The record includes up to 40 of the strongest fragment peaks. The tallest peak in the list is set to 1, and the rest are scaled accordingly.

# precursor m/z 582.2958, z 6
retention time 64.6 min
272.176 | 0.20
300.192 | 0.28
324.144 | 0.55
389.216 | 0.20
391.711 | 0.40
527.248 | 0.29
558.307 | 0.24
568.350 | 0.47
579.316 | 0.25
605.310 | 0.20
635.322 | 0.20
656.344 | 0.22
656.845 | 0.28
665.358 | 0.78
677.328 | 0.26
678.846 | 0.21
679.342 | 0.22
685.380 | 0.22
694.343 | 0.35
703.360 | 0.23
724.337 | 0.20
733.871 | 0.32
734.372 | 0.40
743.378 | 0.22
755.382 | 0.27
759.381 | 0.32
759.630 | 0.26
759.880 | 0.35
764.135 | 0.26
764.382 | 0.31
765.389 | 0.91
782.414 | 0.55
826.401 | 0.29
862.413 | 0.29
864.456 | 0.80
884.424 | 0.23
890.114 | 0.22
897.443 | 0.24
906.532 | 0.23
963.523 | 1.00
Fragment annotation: none made
Potential peptides: unknown
Neutral mass: 3487.731 Da

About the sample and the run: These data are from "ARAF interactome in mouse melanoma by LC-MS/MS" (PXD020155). Organism: Mus musculus. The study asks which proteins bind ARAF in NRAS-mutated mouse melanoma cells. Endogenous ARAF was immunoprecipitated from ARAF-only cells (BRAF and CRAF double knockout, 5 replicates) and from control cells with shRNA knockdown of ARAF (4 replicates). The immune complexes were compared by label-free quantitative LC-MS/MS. Protease: trypsin. MS/MS on Q Exactive HF-X, fragmentation by HCD.